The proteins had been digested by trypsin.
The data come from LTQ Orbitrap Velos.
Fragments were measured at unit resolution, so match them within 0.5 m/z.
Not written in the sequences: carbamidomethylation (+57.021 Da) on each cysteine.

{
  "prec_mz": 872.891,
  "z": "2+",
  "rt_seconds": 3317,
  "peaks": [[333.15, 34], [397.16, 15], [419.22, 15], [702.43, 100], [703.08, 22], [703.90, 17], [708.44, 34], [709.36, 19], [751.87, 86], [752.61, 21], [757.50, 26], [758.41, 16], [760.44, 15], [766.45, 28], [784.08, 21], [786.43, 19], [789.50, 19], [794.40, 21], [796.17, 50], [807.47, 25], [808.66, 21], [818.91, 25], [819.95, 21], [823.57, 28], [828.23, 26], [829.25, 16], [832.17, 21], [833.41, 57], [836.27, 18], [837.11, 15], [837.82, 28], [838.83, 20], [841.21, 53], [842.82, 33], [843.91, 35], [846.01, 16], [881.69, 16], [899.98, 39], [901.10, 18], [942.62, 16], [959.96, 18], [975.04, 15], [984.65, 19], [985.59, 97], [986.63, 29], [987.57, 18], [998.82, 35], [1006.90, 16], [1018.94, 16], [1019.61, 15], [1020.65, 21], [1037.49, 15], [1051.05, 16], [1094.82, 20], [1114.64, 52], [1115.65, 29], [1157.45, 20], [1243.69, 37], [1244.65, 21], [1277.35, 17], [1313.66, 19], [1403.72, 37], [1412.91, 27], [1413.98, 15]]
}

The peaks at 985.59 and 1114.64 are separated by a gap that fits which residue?
They sit 129.05 apart, and that matches glutamate (E) (residue mass 129.04).

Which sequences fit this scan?
EIVCEENYM(ox)EVSVK
Match confidence: 99%

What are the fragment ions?
333.15 (y3+) | 702.43 (y11++) | 708.44 (y6+) | 709.36 (y6+ isotope) | 751.87 (y12++) | 760.44 (b6+) | 985.59 (y8+) | 986.63 (y8+ isotope) | 1019.61 (b8-H2O+) | 1037.49 (b8+) | 1114.64 (y9+) | 1115.65 (y9+ isotope) | 1243.69 (y10+) | 1244.65 (y10+ isotope) | 1313.66 (b10+) | 1403.72 (y11+)

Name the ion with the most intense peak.
You are looking at y11++ at m/z 702.43, which corresponds to the last 11 residues (CEENYMEVSVK), charge 2+.

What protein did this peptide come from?
Long intergenic non-protein coding RNA 954 (LINC00954, A0A8V0XAA5), residues 140 to 153.

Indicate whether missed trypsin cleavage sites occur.
No.

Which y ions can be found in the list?
y3, y6, y8, y9, y10, y11 and y12.